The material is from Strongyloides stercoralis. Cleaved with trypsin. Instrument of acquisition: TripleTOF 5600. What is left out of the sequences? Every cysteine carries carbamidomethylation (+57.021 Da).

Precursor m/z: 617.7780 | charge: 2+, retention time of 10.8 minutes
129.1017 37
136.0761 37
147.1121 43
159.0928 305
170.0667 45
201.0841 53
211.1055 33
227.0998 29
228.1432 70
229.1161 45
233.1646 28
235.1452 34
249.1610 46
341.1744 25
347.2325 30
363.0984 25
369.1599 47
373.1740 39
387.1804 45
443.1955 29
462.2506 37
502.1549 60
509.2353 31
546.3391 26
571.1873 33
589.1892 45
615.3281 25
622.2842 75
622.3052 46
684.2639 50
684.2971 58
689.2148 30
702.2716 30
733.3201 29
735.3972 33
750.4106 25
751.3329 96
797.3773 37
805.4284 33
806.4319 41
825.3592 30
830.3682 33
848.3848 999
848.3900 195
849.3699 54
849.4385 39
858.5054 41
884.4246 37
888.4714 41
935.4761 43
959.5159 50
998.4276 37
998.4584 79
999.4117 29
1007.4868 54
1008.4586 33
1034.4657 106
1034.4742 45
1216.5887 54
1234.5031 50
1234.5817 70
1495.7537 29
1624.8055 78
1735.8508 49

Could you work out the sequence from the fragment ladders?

Precursor m/z 617.7780 at 2+ works out to 1233.541 Da neutral mass.

y ladder as read from the C-terminus, with water plus a proton (19.018) as the base:
y1 147.1121: +128.0943 = K
y3 347.2325: +200.1204 = a gap that may be L/I + S, or T + V (this step gives no order)
y4 462.2506: +115.0181 = D
y5 622.2842: +160.0336 = C(+57.02)
y6 751.3329: +129.0487 = E
y7 848.3848: +97.0519 = P
y8 1034.4657: +186.0809 = W
From the last y ion up to MH+: 200.08 = a gap that may be A + E (this step gives no order)

Together the steps give [200.08 Da]WPECD[200.1204 Da]K, with each open stretch written as its mass.

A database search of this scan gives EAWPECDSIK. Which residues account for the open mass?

- EA: calculated 200.080, observed 200.08
- SI: calculated 200.116, observed 200.1204
Calculated mass 1233.534 Da; observed 1233.541 Da.

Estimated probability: 0.99
Interpreted peaks: 129.1017 [y1-H2O], 147.1121 [y1], 159.0928 [immonium W], 201.0841 [b2], 347.2325 [y3], 363.0984 [internal CDS], 369.1599 [b3-H2O], 462.2506 [y4], 589.1892 [internal PECDS], 622.2842 [y5], 702.2716 [internal PECDSI], 733.3201 [y6-H2O], 751.3329 [y6], 830.3682 [y7-H2O], 848.3848 [y7], 1034.4657 [y8]